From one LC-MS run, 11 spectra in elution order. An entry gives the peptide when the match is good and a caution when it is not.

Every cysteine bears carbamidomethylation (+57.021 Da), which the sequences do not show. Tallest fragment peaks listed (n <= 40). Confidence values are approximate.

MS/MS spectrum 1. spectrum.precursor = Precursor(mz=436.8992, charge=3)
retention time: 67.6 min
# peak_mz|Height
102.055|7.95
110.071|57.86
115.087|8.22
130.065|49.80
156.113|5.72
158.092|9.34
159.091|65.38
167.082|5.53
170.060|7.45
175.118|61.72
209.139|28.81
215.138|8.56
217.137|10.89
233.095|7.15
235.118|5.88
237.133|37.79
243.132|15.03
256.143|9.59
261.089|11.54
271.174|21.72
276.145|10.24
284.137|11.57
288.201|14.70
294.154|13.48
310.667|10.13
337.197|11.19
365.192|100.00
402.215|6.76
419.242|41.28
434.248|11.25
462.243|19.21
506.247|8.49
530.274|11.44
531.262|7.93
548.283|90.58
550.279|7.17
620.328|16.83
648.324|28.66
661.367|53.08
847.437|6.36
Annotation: 175.12: y1 +R | 288.20: y2 +I | 419.24: y3 +M | 548.28: y4 +E | 661.37: y5 +L | 847.44: y6 +W | 237.13: b2 +HV | 294.15: b3 +G | 365.19: b4 +A | 462.24: b5 +P | 648.32: b6 +W | 158.09: y1-NH3 | 271.17: y2-NH3 | 402.22: y3-NH3 | 530.27: y4-H2O | 531.26: y4-NH3 | 276.15: b3-H2O | 209.14: a2 | 337.20: a4 | 434.25: a5 | 620.33: a6 | 215.14: LE-CO internal | 233.10: EM-CO internal | 243.13: LE internal | 256.14: PW-CO internal | 261.09: EM internal | 284.14: PW internal | 102.06: immonium E | 110.07: immonium H | 159.09: immonium W
Hits:
- HVGAPWLEMIR (0.99)
Modified residues: none | Formula: C60H93N17O14S | Theoretical neutral mass: 1307.6809 Da | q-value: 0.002 | Cleavage: one end was not made by the enzyme

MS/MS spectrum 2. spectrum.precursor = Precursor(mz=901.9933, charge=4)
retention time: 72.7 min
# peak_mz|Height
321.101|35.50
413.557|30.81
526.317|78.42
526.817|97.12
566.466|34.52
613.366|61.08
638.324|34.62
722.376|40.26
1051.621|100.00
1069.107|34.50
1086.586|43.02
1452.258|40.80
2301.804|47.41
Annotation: 613.37: y6 | 1051.62: y11 | 526.32: y11^2 | 1069.11: y22^2 | 526.82: y11^2 isotope
Hits:
- IVSQTSFDLVAYAAPQEKPAAPAPVPAAAKPAQLGK selected as M+2 (0.60)

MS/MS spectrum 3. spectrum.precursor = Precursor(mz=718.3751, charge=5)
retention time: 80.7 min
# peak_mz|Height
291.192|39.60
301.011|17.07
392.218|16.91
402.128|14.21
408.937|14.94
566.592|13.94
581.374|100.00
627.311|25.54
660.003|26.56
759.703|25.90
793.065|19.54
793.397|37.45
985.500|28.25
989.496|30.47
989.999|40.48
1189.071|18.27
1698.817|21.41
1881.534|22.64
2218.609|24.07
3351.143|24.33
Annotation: 581.37: y5 | 291.19: y5^2 | 985.50: y9 | 989.50: b18^2 | 660.00: b18^3 | 759.70: b21^3 +PSD | 990.00: b18^2 isotope
Hits:
- RPPMAM[Oxidation]VNSDKGITNLHVPSDVIIDASMPPVIR selected as M+1 (0.30)
- RPPM[Oxidation]AMVNSDKGITNLHVPSDVIIDASMPPVIR selected as M+1 (0.25)

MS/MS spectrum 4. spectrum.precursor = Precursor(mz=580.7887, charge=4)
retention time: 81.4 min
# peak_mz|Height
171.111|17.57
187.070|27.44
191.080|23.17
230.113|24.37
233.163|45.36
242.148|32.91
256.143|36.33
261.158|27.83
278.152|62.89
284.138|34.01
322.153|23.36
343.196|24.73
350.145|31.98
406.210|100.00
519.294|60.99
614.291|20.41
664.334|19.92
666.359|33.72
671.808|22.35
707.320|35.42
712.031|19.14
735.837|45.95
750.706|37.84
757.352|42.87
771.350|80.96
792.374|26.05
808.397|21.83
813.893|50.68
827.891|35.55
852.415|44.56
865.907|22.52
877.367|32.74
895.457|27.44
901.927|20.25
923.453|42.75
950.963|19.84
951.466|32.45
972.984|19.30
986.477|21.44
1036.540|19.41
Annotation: 278.15: y2 +MK | 406.21: y4 +GA | 519.29: y5 +L | 712.03: y19^3 | 187.07: b2 +AD | 986.48: b18^2 | 242.15: GAL internal
Hits:
- ADYWMPLRPESDGALVLGAMK (0.40)

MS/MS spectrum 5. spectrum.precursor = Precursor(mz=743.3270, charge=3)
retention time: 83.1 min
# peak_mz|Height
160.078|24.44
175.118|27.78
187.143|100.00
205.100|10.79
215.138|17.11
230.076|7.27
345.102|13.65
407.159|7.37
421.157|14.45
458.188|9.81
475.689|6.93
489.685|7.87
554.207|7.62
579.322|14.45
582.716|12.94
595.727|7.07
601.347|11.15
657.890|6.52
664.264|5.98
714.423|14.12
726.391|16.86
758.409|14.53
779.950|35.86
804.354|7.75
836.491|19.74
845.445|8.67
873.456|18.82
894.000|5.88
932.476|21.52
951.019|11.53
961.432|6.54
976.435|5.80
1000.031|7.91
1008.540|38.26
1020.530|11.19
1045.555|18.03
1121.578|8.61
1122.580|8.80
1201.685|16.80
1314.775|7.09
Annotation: 175.12: y1 +R | 579.32: y4 +YLQ | 726.39: y5 +F | 873.46: y6 +F | 1020.53: y7 +F | 1121.58: y8 +T | 489.69: b9^2 | 554.21: b10^2 +E | 595.73: b11-H2O^2 | 205.10: a2 | 1122.58: y8 isotope
Hits:
- MTGSSLPEHETFFFYLQR with a calcium ion in place of two protons (+37.947 Da) (unlocalised) (0.40)

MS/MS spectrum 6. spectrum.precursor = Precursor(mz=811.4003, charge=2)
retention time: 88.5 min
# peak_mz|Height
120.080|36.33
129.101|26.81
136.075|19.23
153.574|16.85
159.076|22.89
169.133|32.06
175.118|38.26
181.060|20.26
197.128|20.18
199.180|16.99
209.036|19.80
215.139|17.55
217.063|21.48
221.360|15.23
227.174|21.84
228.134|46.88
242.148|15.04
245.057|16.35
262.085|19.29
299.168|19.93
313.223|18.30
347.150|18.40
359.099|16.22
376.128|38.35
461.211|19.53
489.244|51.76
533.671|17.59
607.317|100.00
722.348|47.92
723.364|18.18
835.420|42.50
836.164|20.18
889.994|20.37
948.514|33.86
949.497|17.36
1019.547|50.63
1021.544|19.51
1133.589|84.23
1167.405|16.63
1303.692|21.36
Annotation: 175.12: y1 +R | 607.32: y4 +TW[Dioxidation]I | 722.35: y5 +D | 835.42: y6 +L | 948.51: y7 +L | 1019.55: y8 +A | 1133.59: y9 +N | 1303.69: y11 +GI | 262.09: b2 +M[Oxidation]N | 376.13: b4 +GG | 489.24: y3-NH3 | 245.06: b2-NH3 | 359.10: b4-NH3 | 199.18: LL-CO internal | 227.17: LL internal | 228.13: IN internal | 299.17: INA internal
Hits:
- M[Oxidation]NGGINALLDTW[Dioxidation]IR (0.85)
Modified residues: oxidation on M1 and dioxidation on W12 | Formula: C69H112N20O23S | Theoretical neutral mass: 1620.7930 Da | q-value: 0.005

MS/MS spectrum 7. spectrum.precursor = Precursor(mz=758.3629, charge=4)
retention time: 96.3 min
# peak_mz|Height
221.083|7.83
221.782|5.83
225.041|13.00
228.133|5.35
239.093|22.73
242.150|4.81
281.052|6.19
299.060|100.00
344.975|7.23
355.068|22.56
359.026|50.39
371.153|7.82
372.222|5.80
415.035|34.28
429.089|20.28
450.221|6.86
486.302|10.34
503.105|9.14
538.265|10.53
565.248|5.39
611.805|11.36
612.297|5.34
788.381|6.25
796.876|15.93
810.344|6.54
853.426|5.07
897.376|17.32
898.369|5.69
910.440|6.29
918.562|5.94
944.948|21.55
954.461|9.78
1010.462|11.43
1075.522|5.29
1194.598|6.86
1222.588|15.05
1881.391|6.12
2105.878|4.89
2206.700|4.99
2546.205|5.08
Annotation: 450.22: y4 | 565.25: y5 +D | 810.34: y8 +SSA | 897.38: y9 +S | 1010.46: y10 +L | 1075.52: b9 | 538.27: b9^2 | 1222.59: b10 +F | 611.81: b10^2 | 796.88: b14^2 | 853.43: b15^2 +L | 910.44: b16^2 +N | 944.95: b17-H2O^2 | 1194.60: a10 | 371.15: PGTD internal
Hits:
- RGELFTSFHFPGTDLNSLLSSSADESSK selected as M+1 (0.85)
Modified residues: none | Formula: C132H201N35O47 | Theoretical neutral mass: 3028.4414 Da | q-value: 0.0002

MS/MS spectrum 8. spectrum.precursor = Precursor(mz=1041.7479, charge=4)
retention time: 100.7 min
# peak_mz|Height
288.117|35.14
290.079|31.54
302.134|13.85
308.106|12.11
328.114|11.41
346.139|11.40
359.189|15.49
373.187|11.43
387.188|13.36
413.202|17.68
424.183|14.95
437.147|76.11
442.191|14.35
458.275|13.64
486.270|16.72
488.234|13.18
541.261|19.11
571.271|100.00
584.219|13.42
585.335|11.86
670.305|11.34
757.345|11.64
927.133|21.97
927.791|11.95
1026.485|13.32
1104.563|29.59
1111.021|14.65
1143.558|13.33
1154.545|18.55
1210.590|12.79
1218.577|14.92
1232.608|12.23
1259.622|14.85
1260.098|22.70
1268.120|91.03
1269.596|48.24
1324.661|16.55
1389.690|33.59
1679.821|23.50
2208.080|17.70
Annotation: 359.19: y3 +DPK | 571.27: y5 +PD | 757.35: y7 +AD | 1389.69: y25^2 | 288.12: b3 +GTE | 387.19: b4 +V | 488.23: b5 +T | 541.26: b6-H2O | 670.31: b7-H2O | 1259.62: b23-H2O^2 | 1260.10: b23-NH3^2 | 302.13: TAE internal | 328.11: DPD internal | 373.19: PFAG internal | 437.15: EFC internal | 486.27: PFAGI internal | 584.22: FCEF internal | 585.34: PFAGIV internal
Hits:
- GTEVTAEFCEFLPFAGIVVNTRPFKVENHDADPDDPK selected as M+2 (0.30)
- GTEVTAEFCEFLPFAGIVVN[Deamidated]TRPFKVENHDADPDDPK selected as M+1 (0.15)
- GTEVTAEFCEFLPFAGIVVNTRPFKVEN[Deamidated]HDADPDDPK selected as M+1 (0.15)

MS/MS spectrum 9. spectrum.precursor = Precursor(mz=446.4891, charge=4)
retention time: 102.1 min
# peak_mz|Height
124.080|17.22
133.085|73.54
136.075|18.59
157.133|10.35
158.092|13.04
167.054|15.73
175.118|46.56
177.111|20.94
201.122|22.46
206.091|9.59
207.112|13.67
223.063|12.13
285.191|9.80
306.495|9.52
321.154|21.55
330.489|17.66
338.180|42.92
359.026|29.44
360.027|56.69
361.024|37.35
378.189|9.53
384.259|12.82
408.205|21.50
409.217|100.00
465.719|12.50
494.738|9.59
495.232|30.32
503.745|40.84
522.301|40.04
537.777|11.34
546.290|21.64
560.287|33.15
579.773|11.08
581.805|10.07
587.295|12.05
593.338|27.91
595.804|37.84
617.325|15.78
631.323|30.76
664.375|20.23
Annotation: 175.12: y1 +R | 338.18: y2 +Y | 409.22: y3 +A | 522.30: y4 +L | 593.34: y5 +A | 664.38: y6 +A | 465.72: y8^2 +D[Cation:Ca]L | 579.77: y10^2 +LD | 285.19: b3 +KGV | 384.26: b4 +V | 503.75: b9^2 | 560.29: b10^2 +L | 595.80: b11^2 +A | 631.32: b12^2 +A | 158.09: y1-NH3 | 321.15: y2-NH3 | 494.74: b9-H2O^2 | 495.23: b9-NH3^2 | 587.30: b11-NH3^2 | 136.08: immonium Y
Hits:
- KGVVQILDDLAALAYR with a calcium ion in place of two protons (+37.947 Da); the site is not settled (0.90)

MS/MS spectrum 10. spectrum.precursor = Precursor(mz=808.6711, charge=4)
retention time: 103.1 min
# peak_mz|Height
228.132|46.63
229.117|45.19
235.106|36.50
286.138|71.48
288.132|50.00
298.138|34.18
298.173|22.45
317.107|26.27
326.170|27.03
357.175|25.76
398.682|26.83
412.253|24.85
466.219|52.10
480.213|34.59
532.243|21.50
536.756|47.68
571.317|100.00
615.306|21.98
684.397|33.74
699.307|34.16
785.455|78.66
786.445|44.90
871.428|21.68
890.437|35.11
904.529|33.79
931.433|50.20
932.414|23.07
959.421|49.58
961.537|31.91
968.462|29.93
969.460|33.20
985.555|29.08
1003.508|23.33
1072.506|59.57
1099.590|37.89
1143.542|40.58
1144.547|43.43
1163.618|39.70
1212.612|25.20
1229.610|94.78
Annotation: 890.44: y7 | 1003.51: y8 +L | 1229.61: y10 +PE | 615.31: y10^2 | 871.43: y15^2 | 286.14: b3 +GID | 357.18: b4 +A | 904.53: b9 | 961.54: b10 +G | 317.11: SND internal | 480.21: DINH internal
Hits:
- GIDAIIHLAGLSNDVLGDLNPELTYDINHK selected as M+1 (0.85)
Modified residues: none | Formula: C143H228N38O47 | Theoretical neutral mass: 3229.6619 Da | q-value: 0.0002

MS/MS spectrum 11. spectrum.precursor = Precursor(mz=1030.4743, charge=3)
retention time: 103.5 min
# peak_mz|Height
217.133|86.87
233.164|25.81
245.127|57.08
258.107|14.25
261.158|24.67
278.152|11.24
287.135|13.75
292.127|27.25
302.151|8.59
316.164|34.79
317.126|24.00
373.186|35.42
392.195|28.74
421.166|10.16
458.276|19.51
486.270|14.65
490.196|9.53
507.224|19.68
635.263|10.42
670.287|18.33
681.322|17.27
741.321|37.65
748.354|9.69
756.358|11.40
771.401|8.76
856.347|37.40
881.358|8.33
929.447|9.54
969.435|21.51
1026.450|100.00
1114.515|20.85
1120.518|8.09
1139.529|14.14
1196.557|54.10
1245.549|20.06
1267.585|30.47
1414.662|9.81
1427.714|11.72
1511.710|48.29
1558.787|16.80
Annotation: 278.15: y2 +MK | 392.20: y3 +N | 507.22: y4 +D | 670.29: y5 +Y | 741.32: y6 +A | 856.35: y7 +D | 969.44: y8 +I | 1026.45: y9 +G | 1139.53: y10 +I | 1196.56: y11 +G | 1267.59: y12 +A | 1414.66: y13 +F | 1511.71: y14 +P | 756.36: y14^2 | 261.16: b2 +FL | 681.32: b5 +YQE | 929.45: b7 +FT | 1114.52: b9 +GQ | 1245.55: b10 +M | 490.20: y4-NH3 | 233.16: a2 | 217.13: PF-CO internal | 245.13: PF internal | 258.11: QE internal | 287.14: TGQ internal | 292.13: YQ internal | 316.16: PFA internal | 317.13: GQM internal | 373.19: QPF internal | 486.27: PFAGI internal
Hits:
- FLYQEFTGQMM[Oxidation]GQPFAGIGIDAYDNMK selected as M+1 (0.80)
- FLYQEFTGQM[Oxidation]MGQPFAGIGIDAYDNMK selected as M+1 (0.10)

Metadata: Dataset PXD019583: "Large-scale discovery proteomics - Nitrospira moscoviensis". This one is from Nitrospira moscoviensis. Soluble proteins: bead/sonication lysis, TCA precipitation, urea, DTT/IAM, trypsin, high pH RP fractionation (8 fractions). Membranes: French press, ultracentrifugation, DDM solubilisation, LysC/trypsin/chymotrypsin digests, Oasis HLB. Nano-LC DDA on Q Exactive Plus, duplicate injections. Sample details: run type: fraction series; strain: M-1; genome: NZ_CP011801.1; material: cells; medium: NOB mineral salts medium with nitrite; setting: membrane bioreactor, steady state; extract: soluble protein fraction, high pH reversed-phase fractionated; fraction: high pH fraction 7. The digest was prepared with trypsin.